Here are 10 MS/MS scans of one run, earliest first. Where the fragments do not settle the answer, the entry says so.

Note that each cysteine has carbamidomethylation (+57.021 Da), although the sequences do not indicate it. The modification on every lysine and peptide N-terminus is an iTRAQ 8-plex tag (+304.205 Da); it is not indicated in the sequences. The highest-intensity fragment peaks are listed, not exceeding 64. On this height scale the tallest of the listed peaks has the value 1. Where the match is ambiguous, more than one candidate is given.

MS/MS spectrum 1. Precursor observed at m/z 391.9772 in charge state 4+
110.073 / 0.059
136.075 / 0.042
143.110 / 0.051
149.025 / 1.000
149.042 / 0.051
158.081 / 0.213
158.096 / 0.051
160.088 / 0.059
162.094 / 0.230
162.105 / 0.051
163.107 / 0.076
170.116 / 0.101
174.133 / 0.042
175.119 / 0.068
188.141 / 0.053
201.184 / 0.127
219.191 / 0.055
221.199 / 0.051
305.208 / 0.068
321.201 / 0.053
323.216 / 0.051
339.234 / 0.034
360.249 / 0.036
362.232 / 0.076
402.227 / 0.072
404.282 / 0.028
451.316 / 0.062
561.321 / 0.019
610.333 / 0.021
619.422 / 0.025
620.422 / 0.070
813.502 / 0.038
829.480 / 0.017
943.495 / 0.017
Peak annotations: none
Peptide candidates: none found
Observed mass: 1563.880 Da

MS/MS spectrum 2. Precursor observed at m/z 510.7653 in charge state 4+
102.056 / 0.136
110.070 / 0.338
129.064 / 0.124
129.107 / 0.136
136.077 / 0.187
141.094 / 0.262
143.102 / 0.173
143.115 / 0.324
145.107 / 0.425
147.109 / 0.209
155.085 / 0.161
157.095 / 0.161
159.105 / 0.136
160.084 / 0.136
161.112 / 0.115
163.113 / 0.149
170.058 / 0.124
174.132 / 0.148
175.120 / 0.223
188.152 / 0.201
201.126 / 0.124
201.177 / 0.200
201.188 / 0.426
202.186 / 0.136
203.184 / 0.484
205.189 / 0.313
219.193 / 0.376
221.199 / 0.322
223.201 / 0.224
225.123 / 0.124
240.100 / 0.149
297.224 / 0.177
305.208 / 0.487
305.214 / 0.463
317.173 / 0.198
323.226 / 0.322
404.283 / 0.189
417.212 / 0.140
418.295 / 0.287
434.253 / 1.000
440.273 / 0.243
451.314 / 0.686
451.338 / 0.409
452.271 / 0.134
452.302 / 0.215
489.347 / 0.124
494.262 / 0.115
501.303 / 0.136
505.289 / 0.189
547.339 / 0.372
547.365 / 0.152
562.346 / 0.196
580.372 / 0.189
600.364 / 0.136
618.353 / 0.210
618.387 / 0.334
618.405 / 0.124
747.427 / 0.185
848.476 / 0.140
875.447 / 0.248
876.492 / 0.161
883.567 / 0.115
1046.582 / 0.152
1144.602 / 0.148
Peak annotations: none
Peptide candidates: none found
Observed mass: 2039.032 Da

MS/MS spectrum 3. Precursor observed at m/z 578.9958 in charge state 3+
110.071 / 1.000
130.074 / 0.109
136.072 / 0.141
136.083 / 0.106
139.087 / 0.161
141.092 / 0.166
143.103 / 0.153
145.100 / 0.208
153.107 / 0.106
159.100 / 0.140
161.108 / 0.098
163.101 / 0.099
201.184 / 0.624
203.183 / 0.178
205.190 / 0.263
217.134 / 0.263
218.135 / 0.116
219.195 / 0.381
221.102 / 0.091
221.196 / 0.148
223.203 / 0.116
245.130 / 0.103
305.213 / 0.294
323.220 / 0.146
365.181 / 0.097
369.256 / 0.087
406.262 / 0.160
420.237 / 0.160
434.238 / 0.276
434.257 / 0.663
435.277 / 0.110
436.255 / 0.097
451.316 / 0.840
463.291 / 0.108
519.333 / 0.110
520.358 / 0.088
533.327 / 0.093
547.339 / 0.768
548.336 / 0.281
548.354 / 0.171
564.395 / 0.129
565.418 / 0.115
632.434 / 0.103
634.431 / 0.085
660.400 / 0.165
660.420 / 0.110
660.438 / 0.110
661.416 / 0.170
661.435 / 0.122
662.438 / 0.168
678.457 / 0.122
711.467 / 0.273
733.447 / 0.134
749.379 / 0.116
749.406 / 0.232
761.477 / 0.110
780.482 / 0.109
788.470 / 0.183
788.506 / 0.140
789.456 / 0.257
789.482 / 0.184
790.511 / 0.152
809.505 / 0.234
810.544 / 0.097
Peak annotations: none
Peptide candidates: no reliable match
Observed mass: 1733.966 Da

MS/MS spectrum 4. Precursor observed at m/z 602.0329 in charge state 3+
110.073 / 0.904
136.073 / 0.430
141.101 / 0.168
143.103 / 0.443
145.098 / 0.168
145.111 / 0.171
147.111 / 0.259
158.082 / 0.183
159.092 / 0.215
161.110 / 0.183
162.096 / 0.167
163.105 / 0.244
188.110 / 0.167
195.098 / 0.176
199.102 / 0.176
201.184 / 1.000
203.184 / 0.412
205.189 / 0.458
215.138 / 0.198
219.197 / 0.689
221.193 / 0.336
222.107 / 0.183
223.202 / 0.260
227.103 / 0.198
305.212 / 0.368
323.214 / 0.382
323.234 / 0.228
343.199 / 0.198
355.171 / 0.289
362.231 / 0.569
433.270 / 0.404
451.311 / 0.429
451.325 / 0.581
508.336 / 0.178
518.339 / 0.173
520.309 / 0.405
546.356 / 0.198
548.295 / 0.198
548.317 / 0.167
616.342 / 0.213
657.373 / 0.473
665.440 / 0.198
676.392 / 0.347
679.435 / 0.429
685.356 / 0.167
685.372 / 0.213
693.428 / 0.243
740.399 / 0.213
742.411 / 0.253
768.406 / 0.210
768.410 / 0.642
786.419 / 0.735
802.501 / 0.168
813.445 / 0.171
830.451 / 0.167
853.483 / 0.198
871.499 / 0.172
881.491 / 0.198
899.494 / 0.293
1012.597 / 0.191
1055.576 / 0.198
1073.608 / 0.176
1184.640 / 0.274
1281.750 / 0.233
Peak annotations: H immonium (110.073) | W immonium (159.092) | cleaved tag (305.212) | b1 (362.231) | y1 (451.325) | a2 (520.309) | b2 (548.317) | a3 (657.373) | y3 (679.435) | b3 (685.372) | b4-H2O (768.410) | b4 (786.419) | b5-H2O (881.491) | b5 (899.494) | b6 (1012.597)
Peptide candidates:
- GWHTILIVEK	90%
Calculated mass: 1803.0868 Da
Intensity explained: 33%
Backbone bonds with an ion: 8 of 9
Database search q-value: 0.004
Observed mass: 1803.077 Da

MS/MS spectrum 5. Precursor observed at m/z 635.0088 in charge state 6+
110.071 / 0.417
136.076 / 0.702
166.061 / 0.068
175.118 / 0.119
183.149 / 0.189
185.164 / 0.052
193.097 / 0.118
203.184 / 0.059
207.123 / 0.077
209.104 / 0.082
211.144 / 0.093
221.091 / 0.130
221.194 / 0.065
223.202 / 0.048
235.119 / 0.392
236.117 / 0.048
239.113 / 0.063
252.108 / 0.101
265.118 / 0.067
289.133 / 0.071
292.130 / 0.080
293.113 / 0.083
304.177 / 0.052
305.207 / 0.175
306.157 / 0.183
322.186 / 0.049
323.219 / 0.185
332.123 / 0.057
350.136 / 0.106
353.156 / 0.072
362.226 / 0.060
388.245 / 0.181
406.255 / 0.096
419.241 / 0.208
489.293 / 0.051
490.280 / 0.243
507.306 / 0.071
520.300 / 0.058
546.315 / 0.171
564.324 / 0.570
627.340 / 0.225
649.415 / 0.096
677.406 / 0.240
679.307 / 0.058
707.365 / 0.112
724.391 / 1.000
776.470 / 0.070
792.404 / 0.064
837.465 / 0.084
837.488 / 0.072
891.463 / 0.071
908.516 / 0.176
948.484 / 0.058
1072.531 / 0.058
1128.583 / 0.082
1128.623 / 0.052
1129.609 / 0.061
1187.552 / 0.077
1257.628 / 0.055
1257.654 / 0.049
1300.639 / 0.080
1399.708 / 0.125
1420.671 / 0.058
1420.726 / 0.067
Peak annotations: none
Peptide candidates: no confident match
Observed mass: 3804.009 Da

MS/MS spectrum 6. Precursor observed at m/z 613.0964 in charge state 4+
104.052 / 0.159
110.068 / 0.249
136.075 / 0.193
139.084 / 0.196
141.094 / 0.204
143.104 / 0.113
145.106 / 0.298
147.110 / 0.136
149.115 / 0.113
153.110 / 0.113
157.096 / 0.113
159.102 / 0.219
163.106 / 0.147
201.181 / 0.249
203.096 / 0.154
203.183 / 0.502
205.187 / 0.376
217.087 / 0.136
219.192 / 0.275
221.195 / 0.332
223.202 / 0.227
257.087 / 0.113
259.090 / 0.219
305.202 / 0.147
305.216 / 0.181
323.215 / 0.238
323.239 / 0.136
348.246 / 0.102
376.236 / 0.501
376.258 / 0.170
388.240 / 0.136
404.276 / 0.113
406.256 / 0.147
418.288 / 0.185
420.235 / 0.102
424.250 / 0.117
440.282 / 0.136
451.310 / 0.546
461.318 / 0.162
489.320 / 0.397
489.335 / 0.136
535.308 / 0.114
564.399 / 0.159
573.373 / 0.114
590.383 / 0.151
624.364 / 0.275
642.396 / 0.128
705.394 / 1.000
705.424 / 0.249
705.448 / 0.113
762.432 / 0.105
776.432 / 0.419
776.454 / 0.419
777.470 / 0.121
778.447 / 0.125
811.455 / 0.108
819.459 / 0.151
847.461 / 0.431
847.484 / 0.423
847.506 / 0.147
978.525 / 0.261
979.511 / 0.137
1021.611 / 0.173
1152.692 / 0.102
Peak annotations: none
Peptide candidates: no confident match
Observed mass: 2448.356 Da

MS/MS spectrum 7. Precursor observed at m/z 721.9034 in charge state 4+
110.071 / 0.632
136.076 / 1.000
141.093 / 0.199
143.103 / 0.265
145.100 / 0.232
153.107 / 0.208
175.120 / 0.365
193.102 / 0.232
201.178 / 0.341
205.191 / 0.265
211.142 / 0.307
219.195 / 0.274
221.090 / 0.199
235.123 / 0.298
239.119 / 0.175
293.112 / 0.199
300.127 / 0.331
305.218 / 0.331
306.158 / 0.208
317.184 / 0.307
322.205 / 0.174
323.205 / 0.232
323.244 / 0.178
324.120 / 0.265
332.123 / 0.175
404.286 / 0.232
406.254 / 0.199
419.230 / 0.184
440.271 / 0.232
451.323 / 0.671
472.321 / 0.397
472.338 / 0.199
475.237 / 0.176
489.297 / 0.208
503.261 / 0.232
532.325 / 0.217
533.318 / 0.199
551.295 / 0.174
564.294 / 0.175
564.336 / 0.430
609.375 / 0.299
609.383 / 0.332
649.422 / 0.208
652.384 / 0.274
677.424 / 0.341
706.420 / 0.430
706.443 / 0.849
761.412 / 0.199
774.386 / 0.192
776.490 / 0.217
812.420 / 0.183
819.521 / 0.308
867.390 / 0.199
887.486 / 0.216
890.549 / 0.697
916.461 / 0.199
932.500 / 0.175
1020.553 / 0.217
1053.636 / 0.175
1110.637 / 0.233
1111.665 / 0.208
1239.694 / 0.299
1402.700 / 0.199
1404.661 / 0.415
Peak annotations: none
Peptide candidates: unassigned
Observed mass: 2883.584 Da

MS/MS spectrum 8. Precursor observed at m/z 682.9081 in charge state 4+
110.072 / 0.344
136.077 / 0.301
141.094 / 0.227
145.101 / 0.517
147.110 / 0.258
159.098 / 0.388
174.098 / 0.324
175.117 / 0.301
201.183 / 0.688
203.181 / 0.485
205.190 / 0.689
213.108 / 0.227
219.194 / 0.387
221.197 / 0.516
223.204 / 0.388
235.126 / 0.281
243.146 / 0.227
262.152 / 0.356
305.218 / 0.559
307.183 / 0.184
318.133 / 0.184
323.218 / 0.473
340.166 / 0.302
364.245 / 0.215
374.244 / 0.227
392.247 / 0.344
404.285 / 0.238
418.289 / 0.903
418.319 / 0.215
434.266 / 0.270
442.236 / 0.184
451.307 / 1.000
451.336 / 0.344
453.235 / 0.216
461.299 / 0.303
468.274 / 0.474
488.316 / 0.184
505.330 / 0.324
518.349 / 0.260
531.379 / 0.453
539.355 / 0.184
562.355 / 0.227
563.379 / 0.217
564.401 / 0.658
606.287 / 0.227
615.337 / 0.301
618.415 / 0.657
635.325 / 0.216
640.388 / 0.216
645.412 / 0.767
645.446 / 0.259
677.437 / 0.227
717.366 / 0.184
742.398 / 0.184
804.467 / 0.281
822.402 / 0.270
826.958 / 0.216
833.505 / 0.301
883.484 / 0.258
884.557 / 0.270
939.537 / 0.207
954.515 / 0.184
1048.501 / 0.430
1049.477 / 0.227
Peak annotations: a1 (364.245) | y4-NH3^2 (374.244) | b1 (392.247) | y5^2 (418.289) | b2 (505.330) | y2 (564.401) | b3 (618.415) | b9^2 (826.958) | b5 (833.505)
Peptide candidates:
- SLLSQEKEELQASLLK	65%
Observed mass: 2727.603 Da

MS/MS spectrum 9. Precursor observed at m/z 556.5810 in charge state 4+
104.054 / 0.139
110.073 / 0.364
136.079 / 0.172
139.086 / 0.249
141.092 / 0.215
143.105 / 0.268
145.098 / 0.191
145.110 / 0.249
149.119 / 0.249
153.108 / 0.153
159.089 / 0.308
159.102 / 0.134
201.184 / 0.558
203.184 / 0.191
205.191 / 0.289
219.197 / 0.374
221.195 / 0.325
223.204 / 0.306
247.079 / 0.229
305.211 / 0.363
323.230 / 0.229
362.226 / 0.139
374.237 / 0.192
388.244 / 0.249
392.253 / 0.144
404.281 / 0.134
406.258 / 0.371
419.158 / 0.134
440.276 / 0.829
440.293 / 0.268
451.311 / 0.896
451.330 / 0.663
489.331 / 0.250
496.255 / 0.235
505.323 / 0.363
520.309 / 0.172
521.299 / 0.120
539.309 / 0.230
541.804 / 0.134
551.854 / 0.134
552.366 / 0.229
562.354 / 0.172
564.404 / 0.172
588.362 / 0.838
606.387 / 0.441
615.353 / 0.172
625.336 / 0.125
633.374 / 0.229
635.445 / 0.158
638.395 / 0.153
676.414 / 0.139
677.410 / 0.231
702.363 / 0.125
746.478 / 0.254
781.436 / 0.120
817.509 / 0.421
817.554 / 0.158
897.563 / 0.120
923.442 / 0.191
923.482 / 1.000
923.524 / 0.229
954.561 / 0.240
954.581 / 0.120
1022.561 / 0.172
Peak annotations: none
Peptide candidates: no reliable match
Observed mass: 2222.295 Da

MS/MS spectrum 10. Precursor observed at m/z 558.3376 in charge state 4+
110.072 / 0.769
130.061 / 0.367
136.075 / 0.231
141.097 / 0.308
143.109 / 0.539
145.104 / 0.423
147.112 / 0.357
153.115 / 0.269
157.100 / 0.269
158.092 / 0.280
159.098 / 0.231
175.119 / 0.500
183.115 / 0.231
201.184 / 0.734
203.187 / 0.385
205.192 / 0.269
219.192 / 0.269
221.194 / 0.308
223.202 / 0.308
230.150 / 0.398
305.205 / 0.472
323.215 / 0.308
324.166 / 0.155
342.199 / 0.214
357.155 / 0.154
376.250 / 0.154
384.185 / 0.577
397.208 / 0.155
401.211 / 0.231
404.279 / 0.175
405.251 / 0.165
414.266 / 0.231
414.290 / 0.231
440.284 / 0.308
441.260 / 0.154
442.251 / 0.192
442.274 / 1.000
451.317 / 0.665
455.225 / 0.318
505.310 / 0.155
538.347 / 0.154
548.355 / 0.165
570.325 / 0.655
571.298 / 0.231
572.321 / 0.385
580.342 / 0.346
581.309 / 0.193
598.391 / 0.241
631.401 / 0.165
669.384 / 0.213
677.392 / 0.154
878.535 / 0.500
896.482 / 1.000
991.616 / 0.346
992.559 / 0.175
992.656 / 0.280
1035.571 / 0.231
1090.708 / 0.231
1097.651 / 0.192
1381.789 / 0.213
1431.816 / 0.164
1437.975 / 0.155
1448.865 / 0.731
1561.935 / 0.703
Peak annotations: H immonium (110.072) | y1-NH3 (158.092) | y1 (175.119) | y3-NH3 (384.185) | internal-VAPE (397.208) | y3 (401.211) | b1 (442.274) | y4-NH3 (455.225) | b2 (570.325) | y8 (896.482) | y9-NH3 (1035.571) | y13-NH3 (1431.816) | y13 (1448.865) | y14 (1561.935)
Peptide candidates:
- HQVLGLLLRPLDVAPER	85%
Calculated mass: 2229.3264 Da
Intensity explained: 34%
Backbone bonds with an ion: 7 of 16
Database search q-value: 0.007
Observed mass: 2229.321 Da

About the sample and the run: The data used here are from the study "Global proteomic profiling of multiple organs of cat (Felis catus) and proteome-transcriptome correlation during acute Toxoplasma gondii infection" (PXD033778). The specimen is from Felis catus. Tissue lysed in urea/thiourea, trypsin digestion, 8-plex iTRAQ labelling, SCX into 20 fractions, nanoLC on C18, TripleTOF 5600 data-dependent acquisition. The digesting enzyme was trypsin. MS used: TripleTOF 5600.